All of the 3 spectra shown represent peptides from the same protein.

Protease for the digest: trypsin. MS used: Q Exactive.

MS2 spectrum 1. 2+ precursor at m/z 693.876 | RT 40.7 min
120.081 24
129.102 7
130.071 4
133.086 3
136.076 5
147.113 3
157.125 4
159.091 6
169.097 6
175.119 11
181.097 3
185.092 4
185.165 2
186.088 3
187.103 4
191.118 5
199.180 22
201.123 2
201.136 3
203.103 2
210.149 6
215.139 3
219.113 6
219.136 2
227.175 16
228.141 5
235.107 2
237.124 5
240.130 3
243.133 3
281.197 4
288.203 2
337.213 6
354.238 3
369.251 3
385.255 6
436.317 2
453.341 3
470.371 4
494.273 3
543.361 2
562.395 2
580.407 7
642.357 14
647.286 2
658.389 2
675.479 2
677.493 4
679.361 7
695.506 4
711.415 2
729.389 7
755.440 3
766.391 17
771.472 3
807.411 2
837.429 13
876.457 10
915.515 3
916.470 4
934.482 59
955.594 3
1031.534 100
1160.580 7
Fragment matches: [(136.08, "imm(Y)"), (169.10, "int(PA)"), (175.12, "y1"), (199.18, "a2"), (215.14, "int(LE-CO)"), (227.18, "b2"), (243.13, "int(LE)"), (288.20, "y2"), (385.26, "y3"), (647.29, "int(PPASYM)"), (679.36, "y5"), (766.39, "y6"), (837.43, "y7"), (916.47, "y8-H2O"), (934.48, "y8"), (1031.53, "y9"), (1160.58, "y10")]
Ranked matches:
#1 ILEPPASYMPIR, probability 99%

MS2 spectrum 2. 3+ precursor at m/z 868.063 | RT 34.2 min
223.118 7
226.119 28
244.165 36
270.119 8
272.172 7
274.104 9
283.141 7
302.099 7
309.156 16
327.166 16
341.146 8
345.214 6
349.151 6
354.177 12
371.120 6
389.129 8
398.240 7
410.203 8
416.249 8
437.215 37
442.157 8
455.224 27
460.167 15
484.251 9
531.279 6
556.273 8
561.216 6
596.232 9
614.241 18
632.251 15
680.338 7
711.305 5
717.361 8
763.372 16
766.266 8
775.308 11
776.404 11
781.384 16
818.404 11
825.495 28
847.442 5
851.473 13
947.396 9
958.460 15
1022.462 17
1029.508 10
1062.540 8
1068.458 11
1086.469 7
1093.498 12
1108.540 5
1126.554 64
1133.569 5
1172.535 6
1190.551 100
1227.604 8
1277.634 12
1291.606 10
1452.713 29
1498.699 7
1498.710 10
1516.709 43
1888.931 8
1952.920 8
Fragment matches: [(226.12, "int(PGA)"), (244.17, "y2"), (274.10, "b3"), (283.14, "int(PGAG)"), (302.10, "int(DAD)"), (327.17, "int(ATPG)"), (345.21, "y3"), (354.18, "int(PGAGA)"), (389.13, "int(SDAD)"), (398.24, "y4-H2O"), (416.25, "y4"), (442.16, "b5-H2O"), (455.22, "int(PGAGAT)"), (460.17, "b5"), (531.28, "y5"), (614.24, "b7-H2O"), (632.25, "b7"), (717.36, "y6"), (818.40, "y7"), (958.46, "y9-CH4SO"), (1022.46, "y9"), (1068.46, "b13-H2O"), (1086.47, "b13"), (1093.50, "y10"), (1126.55, "y11-CH4SO"), (1172.54, "y11-H2O"), (1190.55, "y11"), (1227.60, "y12-CH4SO"), (1291.61, "y12"), (1452.71, "y15-CH4SO"), (1498.70, "y15-H2O"), (1516.71, "y15"), (1952.92, "y21-H2O")]
Ranked matches:
#1 ASDADATPGAGATPGATPAGM(+15.99)TWDATPK, probability 95%

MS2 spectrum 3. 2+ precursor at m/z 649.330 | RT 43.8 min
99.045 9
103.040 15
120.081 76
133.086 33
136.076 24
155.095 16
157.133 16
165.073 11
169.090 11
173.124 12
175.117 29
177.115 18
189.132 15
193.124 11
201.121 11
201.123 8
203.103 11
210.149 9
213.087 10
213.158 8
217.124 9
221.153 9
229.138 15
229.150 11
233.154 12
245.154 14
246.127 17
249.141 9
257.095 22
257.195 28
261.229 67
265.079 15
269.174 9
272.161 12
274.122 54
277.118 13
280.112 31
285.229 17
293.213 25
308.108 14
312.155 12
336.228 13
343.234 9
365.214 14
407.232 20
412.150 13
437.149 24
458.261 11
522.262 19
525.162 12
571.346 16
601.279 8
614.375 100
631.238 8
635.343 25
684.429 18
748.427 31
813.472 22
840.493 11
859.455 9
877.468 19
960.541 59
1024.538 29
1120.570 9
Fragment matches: [(120.08, "imm(F)"), (246.13, "a2"), (274.12, "b2"), (343.23, "y3-CH4SO"), (407.23, "y3"), (437.15, "int(C(+57.02)FE)"), (458.26, "y4-CH4SO"), (522.26, "y4"), (571.35, "y5-CH4SO"), (635.34, "y5"), (684.43, "y6-CH4SO"), (748.43, "y6"), (813.47, "y7-CH4SO"), (859.46, "y7-H2O"), (877.47, "y7"), (960.54, "y8-CH4SO"), (1024.54, "y8"), (1120.57, "y9-CH4SO")]
Ranked matches:
#1 IC(+57.02)FELLDM(+15.99)LK, probability 99%

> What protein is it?
TOG domain-containing protein (LOC112289069, A9RIM7, Physcomitrium patens).

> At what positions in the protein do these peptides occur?
ASDADATPGAGATPGATPAGMTWDATPK (274-301), ILEPPASYMPIR (400-411), ICFELLDMLK (1046-1055).

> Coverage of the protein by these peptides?
They account for 50 of the protein's 1292 residues (4%).